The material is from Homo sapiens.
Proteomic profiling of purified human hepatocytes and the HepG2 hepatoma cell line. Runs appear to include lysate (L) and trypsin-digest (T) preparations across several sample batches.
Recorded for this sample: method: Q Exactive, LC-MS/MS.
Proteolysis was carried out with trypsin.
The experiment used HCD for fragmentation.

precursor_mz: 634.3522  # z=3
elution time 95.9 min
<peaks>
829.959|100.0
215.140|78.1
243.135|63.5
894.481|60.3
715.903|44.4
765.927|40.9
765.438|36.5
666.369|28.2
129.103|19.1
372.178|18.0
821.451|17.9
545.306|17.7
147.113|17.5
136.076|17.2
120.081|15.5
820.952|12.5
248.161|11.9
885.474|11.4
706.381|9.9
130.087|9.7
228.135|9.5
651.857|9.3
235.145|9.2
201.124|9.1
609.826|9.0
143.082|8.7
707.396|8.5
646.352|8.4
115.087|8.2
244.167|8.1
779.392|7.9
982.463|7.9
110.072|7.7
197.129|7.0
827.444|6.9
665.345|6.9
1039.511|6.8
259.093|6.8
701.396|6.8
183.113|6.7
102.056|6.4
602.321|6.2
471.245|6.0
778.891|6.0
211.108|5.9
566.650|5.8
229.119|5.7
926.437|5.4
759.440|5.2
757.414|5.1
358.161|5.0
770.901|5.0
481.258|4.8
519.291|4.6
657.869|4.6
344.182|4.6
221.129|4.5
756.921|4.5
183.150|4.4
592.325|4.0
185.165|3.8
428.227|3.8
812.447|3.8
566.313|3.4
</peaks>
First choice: IEEVVLEARTIERN(+0.98)TK
P(correct): 99%
Formula: C81H141N23O29; Bond coverage: 10 of 15; Protein match: Glycogen debranching enzyme (AGL, P35573); Residues: 772-787; Organism: Homo sapiens; Order not shown by the fragments: A8-E12, R13-N14
Peak labels: 147.113 = y(1) +K, 248.161 = y(2) +T, 519.291 = y(4) +RN(+0.98), 545.306 = y(9)²⁺, 609.826 = y(10)²⁺ +E, 666.369 = y(11)²⁺ +L, 715.903 = y(12)²⁺ +V, 765.438 = y(13)²⁺ +V, 829.959 = y(14)²⁺ +E, 894.481 = y(15)²⁺ +E, 243.135 = b(2) +IE, 372.178 = b(3) +E, 471.245 = b(4) +V, 812.447 = b(7) +VLE, 827.444 = b(14)²⁺, 129.103 = y(1)-H2O, 130.087 = y(1)-NH3, 707.396 = y(12)-NH3²⁺, 756.921 = y(13)-NH3²⁺, 820.952 = y(14)-H2O²⁺, 821.451 = y(14)-NH3²⁺, 885.474 = y(15)-H2O²⁺, 215.140 = a(2), 344.182 = a(3), 201.124 = internal EV-CO, 211.108 = internal EV-H2O, 229.119 = internal EV, 259.093 = internal EE, 358.161 = internal EEV, 102.056 = Imm-E